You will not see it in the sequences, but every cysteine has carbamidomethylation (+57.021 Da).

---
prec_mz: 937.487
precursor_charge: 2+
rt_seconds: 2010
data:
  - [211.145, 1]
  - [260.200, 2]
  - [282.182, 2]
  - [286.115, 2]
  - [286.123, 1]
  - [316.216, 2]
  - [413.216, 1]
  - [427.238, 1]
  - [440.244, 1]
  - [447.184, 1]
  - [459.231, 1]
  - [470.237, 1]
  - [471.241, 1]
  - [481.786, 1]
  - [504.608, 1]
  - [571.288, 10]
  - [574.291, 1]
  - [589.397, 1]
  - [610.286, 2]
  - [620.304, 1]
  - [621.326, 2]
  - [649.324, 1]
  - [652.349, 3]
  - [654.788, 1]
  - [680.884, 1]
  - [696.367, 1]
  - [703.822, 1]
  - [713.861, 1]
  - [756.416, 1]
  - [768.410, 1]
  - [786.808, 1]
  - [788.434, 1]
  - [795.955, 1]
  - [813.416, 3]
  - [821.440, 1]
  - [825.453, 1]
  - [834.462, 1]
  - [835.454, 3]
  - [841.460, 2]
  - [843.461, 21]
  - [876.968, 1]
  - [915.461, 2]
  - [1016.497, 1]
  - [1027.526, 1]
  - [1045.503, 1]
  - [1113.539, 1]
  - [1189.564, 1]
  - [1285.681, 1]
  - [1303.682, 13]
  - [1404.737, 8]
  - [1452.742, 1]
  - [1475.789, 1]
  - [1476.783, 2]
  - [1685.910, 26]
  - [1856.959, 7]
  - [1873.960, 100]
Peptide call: GMPIATPVFDGAKEAEIK
P(correct): 90%
Modified residues: none | Chemical formula: C84H136N20O26S | Calculated monoisotopic mass: 1872.9655 Da | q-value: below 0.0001 | Source protein: DNA-directed RNA polymerase subunit beta (rpoB, P0A8V4) | Protein positions: 1179-1196 | Protein's organism: Escherichia coli | Order taken from the database: G1-M2, P7-K13, E14-E16, I17-K18
Explained peaks: 260.200 y2 | 1303.682 y12 | 652.349 y12²⁺ | 1404.737 y13 | 1475.789 y14 | 1685.910 y16 | 843.461 y16²⁺ | 286.123 b3 | 470.237 b5 | 571.288 b6 | 1285.681 b13 | 834.462 y16-H2O²⁺ | 282.182 int(PIA) | 1476.783 y14 iso1

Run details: Species in the dataset: Saccharomyces cerevisiae and Escherichia coli str. K-12 substr. W3110. Experimental condition: extract: newly synthesised protein eluate (amino acid-blocked streptavidin beads). Proteolytic enzyme: trypsin. Data were collected on Bruker Daltonics timsTOF series.